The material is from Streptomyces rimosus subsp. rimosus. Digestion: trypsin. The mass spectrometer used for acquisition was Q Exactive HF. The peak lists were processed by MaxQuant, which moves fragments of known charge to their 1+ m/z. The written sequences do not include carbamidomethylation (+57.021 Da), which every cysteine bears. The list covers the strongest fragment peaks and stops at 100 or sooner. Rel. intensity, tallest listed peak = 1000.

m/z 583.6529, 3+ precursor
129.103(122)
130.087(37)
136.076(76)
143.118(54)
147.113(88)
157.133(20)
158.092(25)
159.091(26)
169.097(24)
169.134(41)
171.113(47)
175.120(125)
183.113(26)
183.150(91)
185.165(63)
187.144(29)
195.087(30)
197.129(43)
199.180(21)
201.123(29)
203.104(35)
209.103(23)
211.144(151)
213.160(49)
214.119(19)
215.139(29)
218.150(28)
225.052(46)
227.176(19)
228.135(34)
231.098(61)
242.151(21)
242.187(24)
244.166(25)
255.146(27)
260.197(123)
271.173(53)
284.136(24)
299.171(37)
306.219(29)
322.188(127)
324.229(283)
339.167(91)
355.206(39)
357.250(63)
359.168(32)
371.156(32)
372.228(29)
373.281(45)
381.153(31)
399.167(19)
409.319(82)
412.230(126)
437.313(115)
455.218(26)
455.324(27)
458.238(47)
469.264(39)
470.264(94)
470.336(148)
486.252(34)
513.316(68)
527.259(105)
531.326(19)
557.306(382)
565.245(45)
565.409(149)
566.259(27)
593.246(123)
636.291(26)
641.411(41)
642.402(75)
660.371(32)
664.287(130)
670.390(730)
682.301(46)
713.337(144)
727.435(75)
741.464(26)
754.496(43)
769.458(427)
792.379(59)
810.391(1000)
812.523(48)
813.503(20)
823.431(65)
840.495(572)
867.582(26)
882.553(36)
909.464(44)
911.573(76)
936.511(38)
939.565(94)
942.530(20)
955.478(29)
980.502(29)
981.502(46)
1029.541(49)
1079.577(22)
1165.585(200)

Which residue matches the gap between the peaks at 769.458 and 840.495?
The gap comes to 71.037. The residue that fits is alanine (A), residue mass 71.037.

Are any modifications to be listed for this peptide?
No, there is none to report.

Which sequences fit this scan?
  RSDVVIVAVPWDGHAK: 99%

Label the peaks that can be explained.
y1-18 = 129.10, y1-17 = 130.09, VA-28 internal = 143.12, y1 = 147.11, immonium W = 159.09, VP-28 internal = 169.13, VA internal = 171.11, VI-28 internal = 185.17, GH internal = 195.09, VP internal = 197.13, y2-17 = 201.12, HA internal = 209.10, VI internal = 213.16, y2 = 218.15, y3 = 355.21, b3 = 359.17, DGHA internal = 381.15, PWD internal = 399.17, y4 = 412.23, b4 = 458.24, y5 = 527.26, b5 = 557.31, PWDGH internal = 593.25, PWDGHA internal = 664.29, b6 = 670.39, y6 = 713.34, a7 = 741.46, b7 = 769.46, y7-18 = 792.38, y7 = 810.39, b8 = 840.50, y8 = 909.46, a9 = 911.57, b9 = 939.57, y9 = 980.50

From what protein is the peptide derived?
Prephenate dehydrogenase (SRIMR7_29640, A0ABY3Z7M9), residues 97 to 112.

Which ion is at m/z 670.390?
The signal at m/z 670.390 is annotated b6: the first 6 residues (RSDVVI), charge 1+.

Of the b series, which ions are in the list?
b3, b4, b5, b6, b7, b8 and b9.